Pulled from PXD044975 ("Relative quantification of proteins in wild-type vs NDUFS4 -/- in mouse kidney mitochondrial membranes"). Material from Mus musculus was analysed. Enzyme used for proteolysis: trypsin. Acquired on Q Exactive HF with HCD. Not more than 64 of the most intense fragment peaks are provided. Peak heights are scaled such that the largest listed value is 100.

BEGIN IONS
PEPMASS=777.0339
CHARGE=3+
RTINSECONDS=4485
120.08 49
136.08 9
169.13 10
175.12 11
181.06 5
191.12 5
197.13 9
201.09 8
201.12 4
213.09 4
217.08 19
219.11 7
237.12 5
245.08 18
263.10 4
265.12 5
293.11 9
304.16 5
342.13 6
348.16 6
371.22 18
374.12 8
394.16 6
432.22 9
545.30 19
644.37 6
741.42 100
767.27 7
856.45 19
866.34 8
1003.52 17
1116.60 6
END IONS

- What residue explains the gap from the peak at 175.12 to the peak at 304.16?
  The interval measures 129.04 and matches glutamate (E), residue mass 129.04.

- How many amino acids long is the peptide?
  It has 19 residues.

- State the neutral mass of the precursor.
  2328.080 Da, where the mass equals 3 times (m/z − 1.00728).

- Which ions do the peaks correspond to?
  175.12 = y1, 304.16 = y2, 432.22 = y3, 545.30 = y4, 644.37 = y5, 741.42 = y6, 371.22 = y6²⁺, 856.45 = y7, 1003.52 = y8, 1116.60 = y9, 245.08 = b2, 374.12 = b3, 767.27 = b6, 866.34 = b7, 217.08 = a2, 169.13 = int(PV-CO), 191.12 = int(FA-CO), 197.13 = int(PV), 201.09 = int(AE), 213.09 = int(DP), 219.11 = int(FA), 237.12 = int(TY-CO), 263.10 = int(FD), 265.12 = int(TY), 293.11 = int(YE), 348.16 = int(FAE), 394.16 = int(ETY), 120.08 = immonium F, 136.08 = immonium Y

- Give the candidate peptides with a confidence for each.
  DEETYEVFAELFDPVIQER
Match probability: 99%
Other contenders: none in contention

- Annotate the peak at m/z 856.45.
  m/z 856.45 corresponds to y7, i.e. the last 7 residues (DPVIQER), charge 1+.

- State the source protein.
  Creatine kinase U-type, mitochondrial (Ckmt1, P30275), residues 112 to 130.

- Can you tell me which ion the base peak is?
  m/z 741.42 represents y6, namely the last 6 residues (PVIQER), charge 1+.

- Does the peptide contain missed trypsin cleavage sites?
  No missed sites.